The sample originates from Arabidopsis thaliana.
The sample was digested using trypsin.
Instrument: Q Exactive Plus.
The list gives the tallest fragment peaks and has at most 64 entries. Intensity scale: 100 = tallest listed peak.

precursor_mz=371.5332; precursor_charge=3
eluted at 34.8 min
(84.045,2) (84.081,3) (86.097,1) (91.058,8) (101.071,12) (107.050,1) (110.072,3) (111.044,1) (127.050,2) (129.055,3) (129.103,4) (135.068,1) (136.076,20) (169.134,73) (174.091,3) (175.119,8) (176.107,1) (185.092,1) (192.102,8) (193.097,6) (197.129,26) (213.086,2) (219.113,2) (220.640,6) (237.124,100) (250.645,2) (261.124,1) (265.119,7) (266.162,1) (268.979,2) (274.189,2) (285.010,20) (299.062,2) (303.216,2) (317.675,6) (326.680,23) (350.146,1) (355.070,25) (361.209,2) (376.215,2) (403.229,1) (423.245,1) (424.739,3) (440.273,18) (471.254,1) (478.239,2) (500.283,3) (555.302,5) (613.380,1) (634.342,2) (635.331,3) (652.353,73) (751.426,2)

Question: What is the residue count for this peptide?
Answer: It has 9 residues.

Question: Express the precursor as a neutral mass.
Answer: With 1.00728 as the proton mass, (m/z − 1.00728) × 3 = 1111.578 Da.

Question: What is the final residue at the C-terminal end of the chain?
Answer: It is arginine (R).

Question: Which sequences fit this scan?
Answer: TYPVPDHKR (0.99)

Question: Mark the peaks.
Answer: y1 +R (175.119); y2 +K (303.216); y3 +H (440.273); y3++ (220.640); y4 +D (555.302); y5 +P (652.353); y5++ (326.680); y6 +V (751.426); y6++ (376.215); y7++ +P (424.739); b2 +TY (265.119); y3-NH3 (423.245); y5-H2O (634.342); y5-NH3 (635.331); y5-H2O++ (317.675); a2 (237.124); int(PV-CO) (169.134); int(PD-CO) (185.092); int(PV) (197.129); int(PD) (213.086); int(YP) (261.124); int(HK) (266.162); int(PDH) (350.146); int(PDHK) (478.239); imm. K-NH3 (84.081); imm. H (110.072); imm. Y (136.076)

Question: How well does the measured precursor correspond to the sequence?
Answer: The theoretical m/z is 371.5331, which gives an error of +0.3 ppm.